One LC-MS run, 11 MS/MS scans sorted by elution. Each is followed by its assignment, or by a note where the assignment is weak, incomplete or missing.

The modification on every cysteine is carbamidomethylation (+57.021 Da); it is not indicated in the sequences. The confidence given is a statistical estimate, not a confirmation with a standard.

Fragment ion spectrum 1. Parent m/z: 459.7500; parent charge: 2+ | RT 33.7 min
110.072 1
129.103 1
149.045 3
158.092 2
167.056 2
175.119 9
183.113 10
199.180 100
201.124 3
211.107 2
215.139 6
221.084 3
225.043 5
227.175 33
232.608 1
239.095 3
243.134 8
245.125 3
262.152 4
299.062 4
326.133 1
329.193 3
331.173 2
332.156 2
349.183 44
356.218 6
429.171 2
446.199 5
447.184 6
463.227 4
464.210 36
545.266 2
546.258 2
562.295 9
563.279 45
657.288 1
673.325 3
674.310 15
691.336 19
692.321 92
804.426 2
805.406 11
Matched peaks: y1 +R at 175.119, y2 +S at 262.152, y3 +S at 349.183, y4 +N[Deamidated] at 464.210, y4^2+ at 232.608, y5 +V at 563.279, y6 +E at 692.321, y7 +L at 805.406, b2 +LL at 227.175, b3 +E at 356.218, y1-NH3 at 158.092, y2-NH3 at 245.125, y3-H2O at 331.173, y3-NH3 at 332.156, y4-H2O at 446.199, y4-NH3 at 447.184, y5-H2O at 545.266, y5-NH3 at 546.258, y6-H2O at 674.310, a2 at 199.180, internal LE-CO at 215.139, internal LE at 243.134
Proposed sequence: LLEVN[Deamidated]SSR [near certain, 99%]
Formula: C38H67N11O15
Species: Homo sapiens

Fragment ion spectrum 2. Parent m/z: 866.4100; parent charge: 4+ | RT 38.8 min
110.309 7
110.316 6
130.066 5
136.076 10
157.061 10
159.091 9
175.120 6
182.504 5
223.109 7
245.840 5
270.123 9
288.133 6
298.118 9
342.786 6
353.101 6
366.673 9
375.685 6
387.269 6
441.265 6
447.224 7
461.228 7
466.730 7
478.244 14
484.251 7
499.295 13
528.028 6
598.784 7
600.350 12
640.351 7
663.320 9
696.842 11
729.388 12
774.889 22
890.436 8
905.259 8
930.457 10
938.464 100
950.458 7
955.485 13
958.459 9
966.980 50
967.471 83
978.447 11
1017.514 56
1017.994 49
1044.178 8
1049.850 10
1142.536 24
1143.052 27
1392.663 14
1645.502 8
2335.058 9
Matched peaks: y1 +R at 175.120, y4 +PVQ at 499.295, y5 +T at 600.350, y6 +E at 729.388, y8 +PE at 955.485, y8^2+ at 478.244, y12 at 1392.663, y12^2+ at 696.842, y13^2+ +R at 774.889, y16^2+ +PTE at 938.464, y17^2+ +G at 966.980, y18^2+ +T at 1017.514, y20^2+ +SY at 1142.536, b8 at 978.447, y17-NH3^2+ at 958.459, b2-H2O at 298.118, a2 at 288.133, internal PTER at 484.251, internal PQTHQA at 663.320, immonium Y at 136.076, immonium W at 159.091
Proposed sequence: EWPQTHQASISYTGPTERPPNEPEETPVQR with an M+1 precursor [toss-up, 40%] or EWPQ[Deamidated]THQASISYTGPTERPPNEPEETPVQR [long shot, 25%] or EWPQTHQ[Deamidated]ASISYTGPTERPPNEPEETPVQR [long shot, 25%]
Species: Homo sapiens

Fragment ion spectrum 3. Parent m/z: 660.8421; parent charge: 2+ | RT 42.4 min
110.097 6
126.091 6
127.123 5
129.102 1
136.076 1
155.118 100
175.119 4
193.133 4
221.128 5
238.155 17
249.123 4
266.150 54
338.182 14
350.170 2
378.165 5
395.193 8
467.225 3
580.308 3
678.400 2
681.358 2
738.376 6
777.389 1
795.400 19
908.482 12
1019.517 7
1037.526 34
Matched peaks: y1 +R at 175.119, y2 +Y at 338.182, y3 +E at 467.225, y4 +L at 580.308, y5 +T at 681.358, y6 +G at 738.376, y7 +G at 795.400, y8 +L at 908.482, y9 +E at 1037.526, y7-H2O at 777.389, y9-H2O at 1019.517, b2-H2O at 266.150, b3-H2O at 395.193, immonium Y at 136.076
Proposed sequence: [Acetyl]-LQELGGTLEYR [near certain, 99%]
Formula: C58H93N15O20
Species: Homo sapiens

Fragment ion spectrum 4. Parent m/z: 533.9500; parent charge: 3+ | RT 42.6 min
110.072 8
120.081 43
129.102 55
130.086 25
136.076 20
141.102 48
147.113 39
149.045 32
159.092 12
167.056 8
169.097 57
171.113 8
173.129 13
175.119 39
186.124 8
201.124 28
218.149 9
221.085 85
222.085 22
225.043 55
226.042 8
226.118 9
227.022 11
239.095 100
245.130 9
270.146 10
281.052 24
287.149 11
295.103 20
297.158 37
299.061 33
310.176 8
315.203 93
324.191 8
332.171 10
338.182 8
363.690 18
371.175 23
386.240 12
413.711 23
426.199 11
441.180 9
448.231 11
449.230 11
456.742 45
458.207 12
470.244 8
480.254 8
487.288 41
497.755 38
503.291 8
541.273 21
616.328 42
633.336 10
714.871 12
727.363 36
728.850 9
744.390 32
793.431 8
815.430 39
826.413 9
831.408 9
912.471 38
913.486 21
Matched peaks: y1 +K at 147.113, y2 +A at 218.149, y3 +P at 315.203, y4 +A at 386.240, y5 +T at 487.288, y6 +E at 616.328, y7 +Q at 744.390, y8 +A at 815.430, y9 +P at 912.471, y9^2+ at 456.742, b2 +LS at 201.124, y1-H2O at 129.102, y1-NH3 at 130.086, y7-NH3 at 727.363, y7-H2O^2+ at 363.690, y9-NH3^2+ at 448.231, b3-H2O at 270.146, a2 at 173.129, internal PAQ at 297.158, internal PAQE at 426.199
Proposed sequence: LSSMLGVPAQETAPAK [near certain, 99%]
Formula: C69H118N18O23S
Species: Homo sapiens

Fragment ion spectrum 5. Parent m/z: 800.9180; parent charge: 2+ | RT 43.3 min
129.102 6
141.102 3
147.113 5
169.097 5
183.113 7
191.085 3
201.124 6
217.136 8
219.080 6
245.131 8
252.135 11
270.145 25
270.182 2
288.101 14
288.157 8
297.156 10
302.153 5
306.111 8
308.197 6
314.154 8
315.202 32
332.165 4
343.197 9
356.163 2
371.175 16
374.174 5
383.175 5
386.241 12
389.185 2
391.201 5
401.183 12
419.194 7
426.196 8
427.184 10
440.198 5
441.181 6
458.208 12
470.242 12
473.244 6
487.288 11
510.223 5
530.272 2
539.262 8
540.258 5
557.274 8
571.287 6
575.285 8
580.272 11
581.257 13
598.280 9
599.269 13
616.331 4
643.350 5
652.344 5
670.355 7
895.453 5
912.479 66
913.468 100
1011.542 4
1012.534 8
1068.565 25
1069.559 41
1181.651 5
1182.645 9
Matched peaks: y1 +K at 147.113, y3 +PA at 315.202, y4 +A at 386.241, y5 +T at 487.288, y6 +E at 616.331, y9 +PAQ[Deamidated] at 913.468, y10 +V at 1012.534, y11 +G at 1069.559, y12 +L at 1182.645, b2 +LS at 201.124, b3 +S at 288.157, b4 +M at 419.194, y1-H2O at 129.102, y9-H2O at 895.453, b2-H2O at 183.113, b3-H2O at 270.145, b4-H2O at 401.183, b6-H2O at 571.287, b7-H2O at 670.355, a4 at 391.201, internal PA-CO at 141.102, internal PA at 169.097, internal SM-CO at 191.085, internal ML-CO at 217.136, internal SM at 219.080, internal ML at 245.131, internal LGV at 270.182, internal SSM-H2O at 288.101, internal MLG at 302.153, internal SSM at 306.111, internal SML-H2O at 314.154, internal SML at 332.165, internal SMLG at 389.185, internal PAQ[Deamidated]E at 427.184, internal PAQ[Deamidated]ETA at 599.269
Proposed sequence: LSSMLGVPAQ[Deamidated]ETAPAK [very likely, 95%]
Formula: C69H117N17O24S
Species: Homo sapiens

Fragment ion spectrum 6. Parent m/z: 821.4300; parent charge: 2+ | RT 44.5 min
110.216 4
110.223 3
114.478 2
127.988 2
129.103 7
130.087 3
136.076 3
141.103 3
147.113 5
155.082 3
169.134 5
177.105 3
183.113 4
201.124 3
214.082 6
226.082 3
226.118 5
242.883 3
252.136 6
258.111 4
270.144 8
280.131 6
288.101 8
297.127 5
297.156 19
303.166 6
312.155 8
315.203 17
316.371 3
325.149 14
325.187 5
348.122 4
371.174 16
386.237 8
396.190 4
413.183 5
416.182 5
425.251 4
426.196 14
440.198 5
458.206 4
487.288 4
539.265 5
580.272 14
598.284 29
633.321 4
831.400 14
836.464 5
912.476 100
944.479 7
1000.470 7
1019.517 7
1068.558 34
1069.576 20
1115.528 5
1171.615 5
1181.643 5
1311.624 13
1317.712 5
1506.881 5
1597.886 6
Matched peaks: y1 +K at 147.113, y3 +PA at 315.203, y4 +A at 386.237, y5 +T at 487.288, y9 at 912.476, y11 +GV at 1068.558, y12 +L at 1181.643, y1-H2O at 129.103, y1-NH3 at 130.087, y2-NH3 at 201.124, b3-H2O at 312.155, internal TAP-H2O at 252.136, internal TAP at 270.144, internal PAQ at 297.156, internal GVPA at 325.187, internal PAQE at 426.196, internal PAQETA at 598.284
Proposed sequence: [Acetyl]-LSSMLGVPAQETAPAK [very likely, 90%]
Formula: C71H120N18O24S
Species: Homo sapiens

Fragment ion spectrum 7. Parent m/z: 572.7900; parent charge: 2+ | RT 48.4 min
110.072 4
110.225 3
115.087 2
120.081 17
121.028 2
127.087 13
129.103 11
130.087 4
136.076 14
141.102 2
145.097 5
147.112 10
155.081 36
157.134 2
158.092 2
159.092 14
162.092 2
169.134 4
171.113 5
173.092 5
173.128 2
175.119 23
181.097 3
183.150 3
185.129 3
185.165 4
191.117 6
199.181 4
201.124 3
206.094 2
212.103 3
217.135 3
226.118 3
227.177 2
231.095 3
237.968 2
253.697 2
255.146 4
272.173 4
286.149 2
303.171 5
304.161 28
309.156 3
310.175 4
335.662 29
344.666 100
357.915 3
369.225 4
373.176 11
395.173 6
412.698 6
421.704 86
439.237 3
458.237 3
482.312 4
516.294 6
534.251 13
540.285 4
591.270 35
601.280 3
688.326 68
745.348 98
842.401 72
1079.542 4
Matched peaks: y1 +R at 175.119, y2 +E at 304.161, y4 +TE at 534.251, y5 +G at 591.270, y6 +P at 688.326, y6^2+ at 344.666, y7 +G at 745.348, y7^2+ at 373.176, y8 +P at 842.401, y8^2+ at 421.704, b2 +[Acetyl]-FL at 303.171, y1-NH3 at 158.092, y2-H2O at 286.149, y6-H2O^2+ at 335.662, y8-H2O^2+ at 412.698, b4-H2O at 439.237, a1 at 162.092, internal PG-CO at 127.087, internal PG at 155.081, internal GPG at 212.103, internal PGPG at 309.156, immonium F at 120.081
Proposed sequence: [Acetyl]-FLPGPGTEER [very likely, 90%]
Formula: C51H77N13O17
Species: Homo sapiens

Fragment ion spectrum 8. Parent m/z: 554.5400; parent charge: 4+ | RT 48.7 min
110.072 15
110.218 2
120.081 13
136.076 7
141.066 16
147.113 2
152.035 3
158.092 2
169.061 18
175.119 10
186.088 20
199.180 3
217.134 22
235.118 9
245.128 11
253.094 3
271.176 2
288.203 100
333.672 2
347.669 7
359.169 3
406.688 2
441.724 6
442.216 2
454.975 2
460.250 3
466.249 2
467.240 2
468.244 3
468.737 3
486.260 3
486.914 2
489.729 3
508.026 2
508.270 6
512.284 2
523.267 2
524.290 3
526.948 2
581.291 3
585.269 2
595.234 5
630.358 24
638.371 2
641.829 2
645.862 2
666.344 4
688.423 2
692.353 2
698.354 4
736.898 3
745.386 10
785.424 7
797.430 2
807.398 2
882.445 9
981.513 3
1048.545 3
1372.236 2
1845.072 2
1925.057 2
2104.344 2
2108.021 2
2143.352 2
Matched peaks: y1 +R at 175.119, y2 +L at 288.203, y4 +GD at 460.250, y6 +GL at 630.358, y7 +D at 745.386, y8 +H at 882.445, y8^2+ at 441.724, y9 +V at 981.513, y13^2+ at 736.898, y14^2+ +P at 785.424, b2 +AN at 186.088, y2-NH3 at 271.176, b2-NH3 at 169.061, a2 at 158.092, internal PF-CO at 217.134, internal PH at 235.118, internal PF at 245.128, internal HD at 253.094, internal NPF at 359.169, immonium H at 110.072, immonium F at 120.081
Proposed sequence: ANPFNTPHLQLVHDGLGDLR with an M+1 precursor [very likely, 85%]
Formula: C98H152N30O29
Species: Homo sapiens

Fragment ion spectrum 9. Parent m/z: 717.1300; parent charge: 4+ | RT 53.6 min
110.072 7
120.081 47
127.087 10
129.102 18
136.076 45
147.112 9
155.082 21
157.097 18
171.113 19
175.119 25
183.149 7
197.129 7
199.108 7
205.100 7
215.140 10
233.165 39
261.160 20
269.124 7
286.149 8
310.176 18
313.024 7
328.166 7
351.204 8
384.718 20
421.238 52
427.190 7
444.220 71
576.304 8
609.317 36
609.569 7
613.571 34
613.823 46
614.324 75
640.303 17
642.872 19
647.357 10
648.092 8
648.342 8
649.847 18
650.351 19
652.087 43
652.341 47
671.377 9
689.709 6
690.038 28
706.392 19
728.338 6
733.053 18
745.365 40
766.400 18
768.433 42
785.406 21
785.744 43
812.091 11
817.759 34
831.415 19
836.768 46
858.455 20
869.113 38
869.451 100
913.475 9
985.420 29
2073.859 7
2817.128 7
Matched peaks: y1 +R at 175.119, y6^2+ at 421.238, y11^2+ at 649.847, y12^2+ +L at 706.392, y17^3+ at 689.709, y19^3+ +TE at 766.400, y20^3+ +G at 785.406, y21^3+ +P at 817.759, y22^3+ +G at 836.768, y23^3+ +P at 869.113, y23^4+ at 652.087, b2 +FL at 261.160, b7-H2O at 652.341, a2 at 233.165, immonium F at 120.081, immonium Y at 136.076, y11^2+ isotope at 650.351, y20^3+ isotope at 785.744, y23^3+ isotope at 869.451
Proposed sequence: FLPGPGTEERLQELGGTLEYRVTFR [very likely, 90%]
Formula: C129H201N35O39
Species: Homo sapiens

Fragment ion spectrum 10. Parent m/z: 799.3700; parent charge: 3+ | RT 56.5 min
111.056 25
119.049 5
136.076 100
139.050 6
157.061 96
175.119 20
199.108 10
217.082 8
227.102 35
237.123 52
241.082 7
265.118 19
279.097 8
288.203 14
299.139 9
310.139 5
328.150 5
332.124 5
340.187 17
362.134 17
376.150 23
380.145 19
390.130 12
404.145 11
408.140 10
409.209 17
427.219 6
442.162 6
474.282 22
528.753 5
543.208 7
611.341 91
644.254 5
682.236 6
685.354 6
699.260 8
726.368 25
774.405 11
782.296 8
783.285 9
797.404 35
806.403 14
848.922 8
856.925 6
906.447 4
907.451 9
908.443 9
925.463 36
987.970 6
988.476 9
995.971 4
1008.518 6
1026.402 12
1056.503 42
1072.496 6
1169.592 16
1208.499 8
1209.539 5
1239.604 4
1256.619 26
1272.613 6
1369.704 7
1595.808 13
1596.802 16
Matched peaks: y1 +R at 175.119, y2 +L at 288.203, y3 +W at 474.282, y4 +H at 611.341, y5 +D at 726.368, y6 +A at 797.404, y7 +Q at 925.463, y8 +M at 1056.503, y8^2+ at 528.753, y9 +L at 1169.592, y10 +S at 1256.619, y11 +L at 1369.704, y11^2+ at 685.354, y13 +PE at 1595.808, y14^2+ +T at 848.922, y15^2+ +D at 906.447, y16^2+ +Y at 987.970, y7-H2O at 907.451, y7-NH3 at 908.443, y10-NH3 at 1239.604, b2-H2O at 241.082, b3-H2O at 404.145, b5-H2O at 682.236, b6-H2O at 783.285, internal TP at 199.108, internal DT at 217.082, internal PE at 227.102, internal TY-CO at 237.123, internal TY at 265.118, internal YD at 279.097, internal TPE-H2O at 310.139, internal TPE at 328.150, internal PEL at 340.187, internal YDT-H2O at 362.134, internal YDT at 380.145, internal PELS at 427.219, internal YYD at 442.162, internal TYYD at 543.208, immonium Y at 136.076, y16^2+ isotope at 988.476, y13 isotope at 1596.802
Proposed sequence: [Acetyl]-DTYYDTPELSLMQADHWLR [near certain, 99%]
Formula: C107H154N26O35S
Species: Homo sapiens

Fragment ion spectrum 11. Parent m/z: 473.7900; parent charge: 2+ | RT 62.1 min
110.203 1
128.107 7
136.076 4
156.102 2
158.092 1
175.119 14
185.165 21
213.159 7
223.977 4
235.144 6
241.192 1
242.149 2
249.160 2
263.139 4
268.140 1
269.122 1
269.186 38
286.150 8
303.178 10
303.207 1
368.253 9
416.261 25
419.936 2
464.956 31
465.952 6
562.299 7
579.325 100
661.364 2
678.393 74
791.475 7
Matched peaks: y1 +R at 175.119, y2 +Q at 303.178, y3 +L at 416.261, y4 +Y at 579.325, y5 +V at 678.393, y6 +I at 791.475, b1 +[Acetyl]-L at 156.102, b2 +I at 269.186, b3 +V at 368.253, y1-NH3 at 158.092, y2-NH3 at 286.150, y4-NH3 at 562.299, y5-NH3 at 661.364, a1 at 128.107, a2 at 241.192, internal IV-CO at 185.165, internal IV at 213.159, internal VY-CO at 235.144, internal LQ at 242.149, internal VY at 263.139, immonium Y at 136.076
Proposed sequence: [Acetyl]-LIVYLQR [near certain, 99%]
Formula: C45H75N11O11
Species: Homo sapiens

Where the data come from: The sample originates from Homo sapiens. For digestion, trypsin was used. Dissociation method: HCD.